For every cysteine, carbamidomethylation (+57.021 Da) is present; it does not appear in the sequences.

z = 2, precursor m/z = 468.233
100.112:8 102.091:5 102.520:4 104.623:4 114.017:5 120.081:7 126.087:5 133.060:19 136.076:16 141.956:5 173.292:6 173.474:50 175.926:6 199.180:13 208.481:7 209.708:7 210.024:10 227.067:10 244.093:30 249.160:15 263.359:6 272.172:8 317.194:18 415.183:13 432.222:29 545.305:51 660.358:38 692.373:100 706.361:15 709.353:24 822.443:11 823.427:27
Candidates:
- DQFLDAAR: 99%
Share of listed intensity explained: 43%
Bond coverage: 4 of 7
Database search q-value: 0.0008
Protein's organism: Schizosaccharomyces japonicus
Measured neutral mass: 934.451 Da
Order not fixed by the main ion series: D1-Q2, A6-R8
Ion assignments: immonium F at 120.081, b2-NH3 at 227.067, b2 at 244.093, y3 at 317.194, y4 at 432.222, y5 at 545.305, y6 at 692.373

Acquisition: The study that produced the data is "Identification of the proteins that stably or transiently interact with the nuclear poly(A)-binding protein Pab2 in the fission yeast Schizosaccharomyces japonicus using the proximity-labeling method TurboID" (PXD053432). Sample from Schizosaccharomyces japonicus. Experimental condition: material: vegetative cells; genotype: parental strain (untagged); treatment: no bait (parental control); extract: streptavidin enrichment of biotinylated proteins. Protein cleavage by trypsin. Instrument: Orbitrap Fusion; fragmentation: HCD.